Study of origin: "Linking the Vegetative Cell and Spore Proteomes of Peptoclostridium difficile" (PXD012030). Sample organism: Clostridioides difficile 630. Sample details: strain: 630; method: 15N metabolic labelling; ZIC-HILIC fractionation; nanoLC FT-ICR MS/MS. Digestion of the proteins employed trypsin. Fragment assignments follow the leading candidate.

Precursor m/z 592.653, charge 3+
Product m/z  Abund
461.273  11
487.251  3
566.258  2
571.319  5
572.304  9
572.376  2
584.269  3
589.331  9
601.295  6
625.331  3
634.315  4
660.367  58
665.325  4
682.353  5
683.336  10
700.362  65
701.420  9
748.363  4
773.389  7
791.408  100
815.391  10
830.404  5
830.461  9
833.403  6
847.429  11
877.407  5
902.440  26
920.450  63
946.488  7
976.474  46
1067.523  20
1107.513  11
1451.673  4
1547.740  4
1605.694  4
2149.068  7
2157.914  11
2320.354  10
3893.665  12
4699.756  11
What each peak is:
y5 572.376
y6 701.420
b7-H2O 815.391
y7 830.461
b7 833.403
b8 946.488
Peptide: KYVEDPTLEEVVINK
ID confidence: 0.90
Mods: none
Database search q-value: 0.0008
From protein: Lon protease (lon, Q180E4)
Location: 565-579
Observed mass: 1774.937 Da
Residues whose order the peaks leave open: K1-T7, V11-K15